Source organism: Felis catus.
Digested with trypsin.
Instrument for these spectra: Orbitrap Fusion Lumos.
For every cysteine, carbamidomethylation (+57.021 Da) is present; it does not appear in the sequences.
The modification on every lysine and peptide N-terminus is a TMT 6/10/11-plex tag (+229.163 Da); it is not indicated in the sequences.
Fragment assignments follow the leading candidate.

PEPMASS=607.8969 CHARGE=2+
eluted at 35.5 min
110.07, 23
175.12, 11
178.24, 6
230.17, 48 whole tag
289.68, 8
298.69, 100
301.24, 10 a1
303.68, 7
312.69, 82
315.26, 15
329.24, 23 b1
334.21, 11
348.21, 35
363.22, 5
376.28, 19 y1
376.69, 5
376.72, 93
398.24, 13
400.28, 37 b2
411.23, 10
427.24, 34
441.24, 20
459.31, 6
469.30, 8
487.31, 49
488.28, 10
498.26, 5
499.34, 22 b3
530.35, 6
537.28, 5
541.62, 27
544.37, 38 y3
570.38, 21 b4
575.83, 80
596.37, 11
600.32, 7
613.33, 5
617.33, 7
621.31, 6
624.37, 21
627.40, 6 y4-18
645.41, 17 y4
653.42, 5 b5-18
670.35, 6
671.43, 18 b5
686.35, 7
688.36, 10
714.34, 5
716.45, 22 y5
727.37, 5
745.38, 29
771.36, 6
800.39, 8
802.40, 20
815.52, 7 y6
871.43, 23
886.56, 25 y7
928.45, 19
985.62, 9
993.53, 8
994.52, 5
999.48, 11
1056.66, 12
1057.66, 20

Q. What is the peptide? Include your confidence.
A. VAVATPAK
Estimated confidence: very high

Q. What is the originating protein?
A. Nucleolin (NCL, A0ABI7ZIZ4), residues 111 to 118.

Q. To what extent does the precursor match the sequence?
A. The theoretical value, m/z 607.8973, yields a relative error of -0.6 ppm.

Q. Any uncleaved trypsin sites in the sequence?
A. None were missed.

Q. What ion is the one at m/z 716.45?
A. The identity of the m/z 716.45 peak is y5: the last 5 residues (ATPAK), charge 1+.